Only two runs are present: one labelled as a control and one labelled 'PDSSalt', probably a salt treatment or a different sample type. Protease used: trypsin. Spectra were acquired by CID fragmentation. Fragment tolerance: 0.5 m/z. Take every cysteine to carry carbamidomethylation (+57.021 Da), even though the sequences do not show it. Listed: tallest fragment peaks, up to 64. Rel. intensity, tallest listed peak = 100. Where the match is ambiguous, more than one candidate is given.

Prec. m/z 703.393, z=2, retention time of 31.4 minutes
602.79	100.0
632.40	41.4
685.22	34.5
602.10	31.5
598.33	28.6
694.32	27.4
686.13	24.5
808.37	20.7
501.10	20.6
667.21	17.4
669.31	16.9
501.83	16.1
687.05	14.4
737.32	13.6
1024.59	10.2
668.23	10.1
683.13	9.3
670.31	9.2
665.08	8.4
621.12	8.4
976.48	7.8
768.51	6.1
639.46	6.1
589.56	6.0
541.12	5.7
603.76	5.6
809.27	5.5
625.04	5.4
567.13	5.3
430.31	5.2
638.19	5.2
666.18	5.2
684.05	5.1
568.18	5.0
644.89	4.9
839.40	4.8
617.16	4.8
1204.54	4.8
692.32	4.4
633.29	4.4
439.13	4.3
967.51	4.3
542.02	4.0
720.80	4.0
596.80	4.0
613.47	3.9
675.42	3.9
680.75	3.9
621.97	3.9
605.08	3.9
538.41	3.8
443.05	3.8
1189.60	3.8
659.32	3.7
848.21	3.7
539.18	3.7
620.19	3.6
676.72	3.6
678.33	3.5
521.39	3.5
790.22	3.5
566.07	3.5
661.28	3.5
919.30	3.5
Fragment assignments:
430.31,y4
501.10,y5
598.33,y6
669.31,y7
768.51,y8
839.40,y9
967.51,y11
1024.59,y12
632.40,y15^2
439.13,b6
638.19,b9
737.32,b10
808.37,b11
976.48,b13
620.19,b9-H2O
694.32,p-H2O^2
670.31,y7+i
809.27,b11+i
Proposed sequence: AAPAAGGAAVAPAPSVK [firm]
Chemical formula: C62H104N18O19
Calculated monoisotopic mass: 1404.7725 Da
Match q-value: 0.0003
Observed mass: 1404.771 Da